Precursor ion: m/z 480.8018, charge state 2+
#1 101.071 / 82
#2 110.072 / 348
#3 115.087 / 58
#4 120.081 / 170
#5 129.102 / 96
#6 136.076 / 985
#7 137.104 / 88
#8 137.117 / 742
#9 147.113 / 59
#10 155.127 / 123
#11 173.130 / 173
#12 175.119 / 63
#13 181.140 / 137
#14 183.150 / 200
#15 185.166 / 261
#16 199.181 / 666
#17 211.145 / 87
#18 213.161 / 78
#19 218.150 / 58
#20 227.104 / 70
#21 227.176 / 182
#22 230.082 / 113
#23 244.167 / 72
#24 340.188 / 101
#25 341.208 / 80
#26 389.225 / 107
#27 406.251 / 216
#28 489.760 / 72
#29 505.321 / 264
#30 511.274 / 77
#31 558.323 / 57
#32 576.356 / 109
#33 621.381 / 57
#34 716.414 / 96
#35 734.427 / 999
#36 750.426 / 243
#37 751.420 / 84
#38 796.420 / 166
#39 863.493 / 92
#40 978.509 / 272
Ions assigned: y1 +R(+6) = 181.140; y3 +PQ = 406.251; y4 +V = 505.321; y5 +A = 576.356; y7 +GT = 734.427; b2 +LI = 227.176; y3-NH3 = 389.225; y7-H2O = 716.414; a2 = 199.181; Q immonium = 101.071
First choice: LIGTAVPQR(+6) 0.99
Mods: a heavy SILAC label on R9 | Chemical formula: C36[13C]6H75N13O12 | Precursor error: +3.2 ppm | Matched intensity: 36% | Source protein: Microtubule-associated protein RP/EB family member 3 (MAPRE3, Q9UPY8) | Precursor neutral mass: 959.589 Da

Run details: Organism: Homo sapiens. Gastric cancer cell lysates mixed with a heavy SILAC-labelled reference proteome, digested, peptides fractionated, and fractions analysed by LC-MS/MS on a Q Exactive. Enzyme: trypsin. Precursors were fragmented using HCD; instrument: Q Exactive.